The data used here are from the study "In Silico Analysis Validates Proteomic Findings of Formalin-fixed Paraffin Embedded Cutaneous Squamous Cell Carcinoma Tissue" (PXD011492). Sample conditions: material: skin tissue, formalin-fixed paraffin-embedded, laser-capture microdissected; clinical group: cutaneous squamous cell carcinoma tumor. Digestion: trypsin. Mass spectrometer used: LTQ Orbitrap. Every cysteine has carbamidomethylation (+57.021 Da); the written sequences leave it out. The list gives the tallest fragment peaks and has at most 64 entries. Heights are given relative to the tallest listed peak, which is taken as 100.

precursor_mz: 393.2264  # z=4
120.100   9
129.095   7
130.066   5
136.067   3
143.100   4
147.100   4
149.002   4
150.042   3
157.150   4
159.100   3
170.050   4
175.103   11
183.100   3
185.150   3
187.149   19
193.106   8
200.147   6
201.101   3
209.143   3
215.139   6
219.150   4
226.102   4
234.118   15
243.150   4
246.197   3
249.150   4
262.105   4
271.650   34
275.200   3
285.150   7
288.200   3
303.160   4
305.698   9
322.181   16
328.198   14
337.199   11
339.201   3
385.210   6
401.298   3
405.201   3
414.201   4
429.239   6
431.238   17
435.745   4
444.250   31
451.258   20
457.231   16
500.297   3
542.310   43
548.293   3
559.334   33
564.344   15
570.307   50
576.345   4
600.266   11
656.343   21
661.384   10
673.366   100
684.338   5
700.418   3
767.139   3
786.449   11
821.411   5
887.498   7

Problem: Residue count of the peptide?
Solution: Its length is 13 residues.

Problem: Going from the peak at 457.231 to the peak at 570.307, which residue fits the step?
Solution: Taking the difference yields 113.076, in agreement with leucine or isoleucine (L/I), residue mass 113.084.

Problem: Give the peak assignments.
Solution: 243.150 -> a3, 271.650 -> y4-NH3^2+, 385.210 -> y6-NH3^2+, 414.201 -> y3-NH3, 431.238 -> y3, 435.745 -> y7-NH3^2+, 444.250 -> y7^2+, 457.231 -> b4, 542.310 -> y4-NH3, 559.334 -> y4, 570.307 -> b5, 656.343 -> y5-NH3, 673.366 -> y5, 786.449 -> y6, 887.498 -> y7

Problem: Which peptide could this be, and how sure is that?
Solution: GGRWLITLNKQQR
Probability correct: 99%

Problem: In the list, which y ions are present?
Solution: y3, y4, y5, y6 and y7.

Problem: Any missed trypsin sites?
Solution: No cut occurred after R3 and K10, so the count is 2.

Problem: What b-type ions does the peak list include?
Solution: b4 and b5.

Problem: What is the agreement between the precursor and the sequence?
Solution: Calculated m/z: 393.2298; error: -8.6 ppm.